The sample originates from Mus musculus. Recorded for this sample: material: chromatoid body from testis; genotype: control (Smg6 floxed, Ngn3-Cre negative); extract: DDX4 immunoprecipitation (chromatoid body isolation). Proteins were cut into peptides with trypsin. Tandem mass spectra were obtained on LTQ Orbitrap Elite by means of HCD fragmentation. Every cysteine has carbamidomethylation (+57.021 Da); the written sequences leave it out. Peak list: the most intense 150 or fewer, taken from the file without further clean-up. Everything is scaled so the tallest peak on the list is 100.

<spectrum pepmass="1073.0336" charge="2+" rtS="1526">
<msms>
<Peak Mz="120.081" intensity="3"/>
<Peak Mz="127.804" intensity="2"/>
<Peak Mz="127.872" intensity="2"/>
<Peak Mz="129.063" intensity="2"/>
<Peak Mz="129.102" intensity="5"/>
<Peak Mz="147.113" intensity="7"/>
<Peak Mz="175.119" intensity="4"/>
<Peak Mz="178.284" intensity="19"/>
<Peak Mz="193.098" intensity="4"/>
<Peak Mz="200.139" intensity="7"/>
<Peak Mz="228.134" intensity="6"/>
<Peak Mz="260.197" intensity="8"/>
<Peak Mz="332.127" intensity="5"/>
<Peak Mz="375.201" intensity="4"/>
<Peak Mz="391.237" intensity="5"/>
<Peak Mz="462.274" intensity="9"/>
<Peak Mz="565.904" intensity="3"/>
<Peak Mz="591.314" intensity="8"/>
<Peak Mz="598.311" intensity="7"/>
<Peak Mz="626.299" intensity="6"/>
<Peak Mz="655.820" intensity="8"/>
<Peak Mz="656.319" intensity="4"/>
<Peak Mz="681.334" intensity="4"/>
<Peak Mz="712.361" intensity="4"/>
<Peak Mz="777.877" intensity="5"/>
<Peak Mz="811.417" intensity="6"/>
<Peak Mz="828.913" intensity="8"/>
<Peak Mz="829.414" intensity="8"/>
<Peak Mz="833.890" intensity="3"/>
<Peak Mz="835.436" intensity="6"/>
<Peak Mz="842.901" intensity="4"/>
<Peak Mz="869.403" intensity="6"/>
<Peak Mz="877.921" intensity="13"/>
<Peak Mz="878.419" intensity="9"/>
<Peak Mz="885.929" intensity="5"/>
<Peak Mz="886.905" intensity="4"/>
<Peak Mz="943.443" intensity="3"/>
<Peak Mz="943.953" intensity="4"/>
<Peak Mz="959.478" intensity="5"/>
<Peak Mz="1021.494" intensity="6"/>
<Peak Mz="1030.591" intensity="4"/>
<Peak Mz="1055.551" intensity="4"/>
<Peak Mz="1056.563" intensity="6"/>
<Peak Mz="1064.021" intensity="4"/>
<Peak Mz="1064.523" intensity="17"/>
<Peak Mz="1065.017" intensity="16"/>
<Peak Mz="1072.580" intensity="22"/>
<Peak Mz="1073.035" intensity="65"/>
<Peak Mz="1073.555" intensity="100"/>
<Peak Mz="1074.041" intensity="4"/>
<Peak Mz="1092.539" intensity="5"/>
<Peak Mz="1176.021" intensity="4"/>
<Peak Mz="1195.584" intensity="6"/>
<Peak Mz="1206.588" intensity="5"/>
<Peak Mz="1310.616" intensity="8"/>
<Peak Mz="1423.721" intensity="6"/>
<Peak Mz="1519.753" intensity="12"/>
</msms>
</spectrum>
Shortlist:
#1 NLFNHGKQNAADIMEAMLK [very high]
Intensity explained: 62%; Cleavages seen: 16 of 18; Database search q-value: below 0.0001; Neutral mass: 2144.053 Da
Annotated peaks: 120.081: imm(F) | 129.102: y1-H2O | 147.113: y1 | 200.139: a2 | 228.134: b2 | 260.197: y2 | 332.127: internal MEA | 375.201: b3 | 391.237: y3 | 462.274: y4 | 591.314: y5 | 598.311: b11++ | 626.299: b5 | 655.820: b12++ | 656.319: b12++ M+1 | 712.361: b13++ | 777.877: b14++ | 811.417: b7 | 828.913: y15++ | 829.414: y15++ M+1 | 833.890: b15-NH3++ | 835.436: y7 | 869.403: b16-NH3++ | 877.921: b16++ | 878.419: b16++ M+1 | 885.929: y16++ | 943.443: b17++ | 959.478: y17++ | 1021.494: y9 | 1064.021: precursor-H2O++ | 1064.523: precursor-NH3++ | 1065.017: precursor-NH3++ M+1 | 1073.035: precursor++ | 1092.539: y10 | 1195.584: b11 | 1206.588: y11 | 1310.616: b12 | 1423.721: b13 | 1519.753: y14